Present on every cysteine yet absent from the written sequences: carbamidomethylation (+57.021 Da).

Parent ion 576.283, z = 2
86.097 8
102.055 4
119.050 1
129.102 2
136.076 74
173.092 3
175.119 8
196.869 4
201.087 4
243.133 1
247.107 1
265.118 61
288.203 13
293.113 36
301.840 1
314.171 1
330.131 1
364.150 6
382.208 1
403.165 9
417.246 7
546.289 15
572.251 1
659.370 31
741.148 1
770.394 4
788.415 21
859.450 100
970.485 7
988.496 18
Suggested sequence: YEAELEEIR
Certainty: 99%
Modifications: none | Molecular formula: C50H78N12O19 | Backbone bonds with an ion: 8 of 8 | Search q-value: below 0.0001 | Precursor neutral mass: 1150.551 Da
Fragment matches:
175.12  y1
288.20  y2
417.25  y3
546.29  y4
659.37  y5
788.42  y6
859.45  y7
988.50  y8
293.11  b2
364.15  b3
970.49  y8-H2O
265.12  a2
173.09  int(EA-CO)
201.09  int(EA)
243.13  int(EL)
314.17  int(AEL)
330.13  int(EAE)
86.10  immonium L/I
102.06  immonium E
136.08  immonium Y

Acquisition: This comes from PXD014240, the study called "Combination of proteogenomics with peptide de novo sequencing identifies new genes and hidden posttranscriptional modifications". Organism of origin: Sordaria macrospora. Sample conditions: strain: R19027 (wild type); genotype: wild type; genome: PRJNA391581; material: mycelium; time: 7 days; medium: BMM liquid medium; method: trypsin digestion, pH 8. Enzyme: trypsin.